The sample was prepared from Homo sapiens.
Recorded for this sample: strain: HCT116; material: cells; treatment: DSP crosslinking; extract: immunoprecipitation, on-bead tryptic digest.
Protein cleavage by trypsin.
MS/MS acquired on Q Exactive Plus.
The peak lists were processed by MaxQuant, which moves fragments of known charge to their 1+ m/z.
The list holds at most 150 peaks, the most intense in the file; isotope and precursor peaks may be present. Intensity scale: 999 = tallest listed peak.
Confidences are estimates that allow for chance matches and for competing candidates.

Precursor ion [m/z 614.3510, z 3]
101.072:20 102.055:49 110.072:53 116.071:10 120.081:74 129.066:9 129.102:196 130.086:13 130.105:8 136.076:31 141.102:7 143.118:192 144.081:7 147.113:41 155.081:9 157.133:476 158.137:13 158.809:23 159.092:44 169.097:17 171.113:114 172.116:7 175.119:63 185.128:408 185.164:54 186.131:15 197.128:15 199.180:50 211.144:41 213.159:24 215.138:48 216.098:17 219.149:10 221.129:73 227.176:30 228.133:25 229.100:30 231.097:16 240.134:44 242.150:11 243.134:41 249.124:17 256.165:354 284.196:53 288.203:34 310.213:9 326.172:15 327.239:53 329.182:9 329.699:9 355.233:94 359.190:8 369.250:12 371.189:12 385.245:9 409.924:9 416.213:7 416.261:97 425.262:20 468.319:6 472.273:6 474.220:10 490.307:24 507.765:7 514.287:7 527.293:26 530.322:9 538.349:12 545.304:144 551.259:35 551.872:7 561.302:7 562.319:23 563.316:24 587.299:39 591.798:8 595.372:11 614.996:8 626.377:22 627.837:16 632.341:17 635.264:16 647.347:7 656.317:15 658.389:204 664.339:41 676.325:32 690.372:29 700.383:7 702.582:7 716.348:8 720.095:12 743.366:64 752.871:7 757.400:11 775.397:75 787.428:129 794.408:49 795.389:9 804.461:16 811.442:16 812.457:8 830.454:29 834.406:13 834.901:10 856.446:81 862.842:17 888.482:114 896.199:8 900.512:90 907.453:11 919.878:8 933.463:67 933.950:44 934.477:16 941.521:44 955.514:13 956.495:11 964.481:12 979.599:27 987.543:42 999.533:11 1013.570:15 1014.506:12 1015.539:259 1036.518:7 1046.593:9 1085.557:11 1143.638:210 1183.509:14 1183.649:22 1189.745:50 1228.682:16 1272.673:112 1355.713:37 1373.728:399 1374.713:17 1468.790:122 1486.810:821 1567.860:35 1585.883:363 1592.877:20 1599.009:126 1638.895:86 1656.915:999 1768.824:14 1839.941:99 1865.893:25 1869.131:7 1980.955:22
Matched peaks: 175.119 y_1, 288.203 y_2, 416.261 y_3, 545.304 y_4, 658.389 y_5, 329.699 y_5(2+), 787.428 y_6, 900.512 y_7, 1015.539 y_8, 1143.638 y_9, 1272.673 y_10, 1373.728 y_11, 1486.810 y_12, 1585.883 y_13, 1656.915 y_14, 185.128 b_2, 256.165 b_3, 355.233 b_4, 468.319 b_5, 941.521 b_9, 1183.649 b_11, 527.293 y_4-H2O, 563.316 y_9-H2O(2+), 627.837 y_10-H2O(2+), 1355.713 y_11-H2O, 1468.790 y_12-H2O, 1567.860 y_13-H2O, 1638.895 y_14-H2O, 157.133 a_2, 327.239 a_4, 143.118 internal AV-CO, 171.113 internal AV, 185.164 internal VL-CO, 197.128 internal LT-H2O, 213.159 internal VL, 215.138 internal LT, 231.097 internal TE, 242.150 internal QL, 243.134 internal LE, 284.196 internal LAV, 359.190 internal TEK, 371.189 internal LEQ, 385.245 internal AVLT, 472.273 internal LTEK, 474.220 internal TEKD, 101.072 imm(Q), 102.055 imm(E), 158.137 a_2+i, 172.116 internal AV+i, 186.131 b_2+i
Plausible peptides:
1. ALAVLTEKDLELEQLR 0.99
Calculated monoisotopic mass: 1840.0306 Da | Intensity explained: 71% | Cleavages seen: 14 of 15 | Protein match: GRIP and coiled-coil domain-containing protein 1 (GCC1, Q96CN9) | Position in protein: 592-607 | Precursor neutral mass: 1840.031 Da